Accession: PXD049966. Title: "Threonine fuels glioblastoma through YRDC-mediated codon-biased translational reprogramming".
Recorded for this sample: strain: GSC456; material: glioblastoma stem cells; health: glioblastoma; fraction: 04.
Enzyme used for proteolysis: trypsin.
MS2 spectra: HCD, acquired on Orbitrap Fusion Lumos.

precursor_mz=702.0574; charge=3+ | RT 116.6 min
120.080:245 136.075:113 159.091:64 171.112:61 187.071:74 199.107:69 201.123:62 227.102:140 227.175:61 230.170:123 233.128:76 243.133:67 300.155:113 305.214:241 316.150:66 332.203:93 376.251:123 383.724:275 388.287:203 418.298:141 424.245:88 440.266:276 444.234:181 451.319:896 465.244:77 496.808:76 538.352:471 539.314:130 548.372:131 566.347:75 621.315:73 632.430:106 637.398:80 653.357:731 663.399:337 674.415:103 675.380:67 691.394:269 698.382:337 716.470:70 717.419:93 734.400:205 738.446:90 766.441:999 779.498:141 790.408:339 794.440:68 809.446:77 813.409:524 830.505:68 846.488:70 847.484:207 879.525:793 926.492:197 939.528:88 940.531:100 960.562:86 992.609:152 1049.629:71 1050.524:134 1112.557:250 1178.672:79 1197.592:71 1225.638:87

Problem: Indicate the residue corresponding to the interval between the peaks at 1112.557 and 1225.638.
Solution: Gap: 113.081 | Match: leucine or isoleucine (L/I) | Residue mass: 113.084

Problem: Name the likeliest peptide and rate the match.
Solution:
1) [TMTpro]-AYNILIGELDC[Carbamidomethyl]SK[TMTpro]: 99%

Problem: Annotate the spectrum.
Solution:
m/z 451.32: y(1)
m/z 538.35: y(2)
m/z 698.38: y(3)
m/z 813.41: y(4)
m/z 926.49: y(5)
m/z 1112.56: y(7)
m/z 1225.64: y(8)
m/z 376.25: b(1)
m/z 539.31: b(2)
m/z 653.36: b(3)
m/z 766.44: b(4)
m/z 879.53: b(5)
m/z 992.61: b(6)
m/z 1049.63: b(7)
m/z 1178.67: b(8)
m/z 738.45: a(4)
m/z 171.11: internal-IG
m/z 187.07: internal-GE
m/z 227.18: internal-IL
m/z 243.13: internal-EL
m/z 300.16: internal-IGE
m/z 136.08: imm(Y)
m/z 305.21: tag ion

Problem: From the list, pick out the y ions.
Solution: y1, y2, y3, y4, y5, y7 and y8.